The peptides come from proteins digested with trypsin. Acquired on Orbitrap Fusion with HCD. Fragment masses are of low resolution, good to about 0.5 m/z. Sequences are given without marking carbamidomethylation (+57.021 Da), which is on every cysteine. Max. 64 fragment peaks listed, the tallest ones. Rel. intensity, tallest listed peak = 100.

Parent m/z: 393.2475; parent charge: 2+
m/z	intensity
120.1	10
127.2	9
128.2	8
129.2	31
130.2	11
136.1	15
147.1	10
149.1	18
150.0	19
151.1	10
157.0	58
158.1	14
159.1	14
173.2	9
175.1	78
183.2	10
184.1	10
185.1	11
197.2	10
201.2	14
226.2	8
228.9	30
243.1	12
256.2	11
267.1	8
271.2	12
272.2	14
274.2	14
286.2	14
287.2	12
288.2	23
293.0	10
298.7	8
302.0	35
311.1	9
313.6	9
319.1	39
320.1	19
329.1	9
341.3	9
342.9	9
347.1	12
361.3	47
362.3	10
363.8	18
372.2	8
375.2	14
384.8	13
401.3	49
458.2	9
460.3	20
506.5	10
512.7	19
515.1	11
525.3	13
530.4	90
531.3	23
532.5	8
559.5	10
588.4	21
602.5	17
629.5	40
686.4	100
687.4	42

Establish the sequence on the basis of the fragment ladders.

Precursor neutral mass is 784.480 Da (m/z 393.2475, charge state 2+).

Start at 19.018 (water plus a proton) and follow the y series from the C-terminus:
y1 175.1: +156.1 = R
y2 288.2: +113.1 = L/I
y3 401.3: +113.1 = L/I
y4 530.4: +129.1 = E
y5 629.5: +99.1 = V
y6 686.4: +56.9 = G
Delta mass, final y ion to intact peptide (MH+): 99.1 = V

b ladder (N-terminus first), start = proton (1.007):
b? 157.0: +156.0 = a mass that would fit R, or G + V
b? 256.2: +99.2 = V

The assignment is VGVEILR, and calculation gives its mass as 784.481 Da. Note that the steps do not separate L from I.

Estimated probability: 0.99
Peak assignments:
129.2 → a2
157.0 → b2
175.1 → y1
256.2 → b3
271.2 → y2-NH3
288.2 → y2
401.3 → y3
530.4 → y4
531.3 → y4 isotope
629.5 → y5
686.4 → y6
687.4 → y6 isotope